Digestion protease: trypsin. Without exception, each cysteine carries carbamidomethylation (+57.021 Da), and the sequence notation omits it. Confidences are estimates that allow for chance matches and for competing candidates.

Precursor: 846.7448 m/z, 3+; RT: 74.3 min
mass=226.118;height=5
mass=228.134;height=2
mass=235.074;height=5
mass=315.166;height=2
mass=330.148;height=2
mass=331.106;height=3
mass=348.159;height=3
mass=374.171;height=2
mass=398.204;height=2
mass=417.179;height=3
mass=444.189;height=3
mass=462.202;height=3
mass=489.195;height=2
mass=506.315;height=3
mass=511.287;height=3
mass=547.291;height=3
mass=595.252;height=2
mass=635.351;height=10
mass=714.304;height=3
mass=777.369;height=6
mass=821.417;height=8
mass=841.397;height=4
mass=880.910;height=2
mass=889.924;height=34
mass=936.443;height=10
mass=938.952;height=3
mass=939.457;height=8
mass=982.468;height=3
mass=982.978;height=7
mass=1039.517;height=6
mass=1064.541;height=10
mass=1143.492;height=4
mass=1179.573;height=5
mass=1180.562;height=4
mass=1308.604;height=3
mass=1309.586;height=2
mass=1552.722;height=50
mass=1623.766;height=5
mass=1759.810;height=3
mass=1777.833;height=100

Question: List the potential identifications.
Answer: GGLSM(ox)LSVPGAPFEDKDADEALFR
Assignment confidence: 99%

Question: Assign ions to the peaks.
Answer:
int. PGA 226.118
b3+ 228.134
int. SM(ox) 235.074
b4+ 315.166
int. LSM(ox)-H2O 330.148
int. LSM(ox) 348.159
int. PFE 374.171
b5-CH4SO+ 398.204
b5-H2O+ 444.189
b5+ 462.202
int. PFED 489.195
y4+ 506.315
b6-CH4SO+ 511.287
y5+ 635.351
y7+ 821.417
y16-NH3++ 880.910
y8+ 936.443
y17++ 938.952
y18++ 982.468
y9+ 1064.541
y10+ 1179.573
y11+ 1308.604
y13+ 1552.722
y14+ 1623.766
y16-H2O+ 1759.810
y16+ 1777.833

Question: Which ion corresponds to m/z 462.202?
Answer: The peak at m/z 462.202 is b5+: the first 5 residues (GGLSM), charge 1+.